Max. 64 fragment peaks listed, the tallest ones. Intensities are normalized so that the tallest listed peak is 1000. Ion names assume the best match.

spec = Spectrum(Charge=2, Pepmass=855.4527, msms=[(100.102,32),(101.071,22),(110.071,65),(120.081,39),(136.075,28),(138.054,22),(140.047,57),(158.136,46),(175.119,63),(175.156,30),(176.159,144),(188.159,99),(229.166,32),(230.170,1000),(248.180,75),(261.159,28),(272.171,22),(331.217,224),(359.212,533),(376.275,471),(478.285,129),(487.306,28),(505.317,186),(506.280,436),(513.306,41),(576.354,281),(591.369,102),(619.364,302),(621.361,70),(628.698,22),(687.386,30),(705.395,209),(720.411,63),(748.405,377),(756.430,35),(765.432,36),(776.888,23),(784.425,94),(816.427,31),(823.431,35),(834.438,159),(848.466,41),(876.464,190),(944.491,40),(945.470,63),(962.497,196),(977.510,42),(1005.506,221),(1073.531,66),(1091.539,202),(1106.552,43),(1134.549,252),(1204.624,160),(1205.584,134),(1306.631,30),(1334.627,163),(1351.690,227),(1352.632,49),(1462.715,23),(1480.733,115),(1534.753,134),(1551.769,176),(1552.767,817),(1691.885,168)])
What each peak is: immonium Q (101.071); immonium F (120.081); tag ion (230.170); internal FL (261.159); a1 (331.217); b1 (359.212); y1 (376.275); a2 (478.285); y2-H2O (487.306); y2 (505.317); b2 (506.280); y3 (576.354); a3 (591.369); b3 (619.364); y4-H2O (687.386); y4 (705.395); a4 (720.411); b4 (748.405); y5-H2O (816.427); y5 (834.438); a5 (848.466); b5 (876.464); y6-H2O (944.491); y6-NH3 (945.470); y6 (962.497); a6 (977.510); b6 (1005.506); y7-H2O (1073.531); y7 (1091.539); a7 (1106.552); b7 (1134.549); y8 (1204.624); b8 (1205.584); a9 (1306.631); b9 (1334.627); y9 (1351.690)
Call: (tmt)-EFLEQEEAEK(tmt) (high, 99%)
PTMs: a TMT 6/10/11-plex tag on the N-terminus and a TMT 6/10/11-plex tag on K10
Precursor error: -1.0 ppm
Bonds covered: 9 of 9
From protein: Uncharacterized protein (NEMVEDRAFT_v1g241899, A7S032)
Protein positions: 283-292
Measured neutral mass: 1708.891 Da
Order not shown by the fragments: none

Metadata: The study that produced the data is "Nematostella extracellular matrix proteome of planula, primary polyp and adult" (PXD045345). The material is from Nematostella vectensis. Conditions of this sample: material: decellularized mesoglea (extracellular matrix). Protease used: trypsin. The experiment used Q Exactive as its mass spectrometer.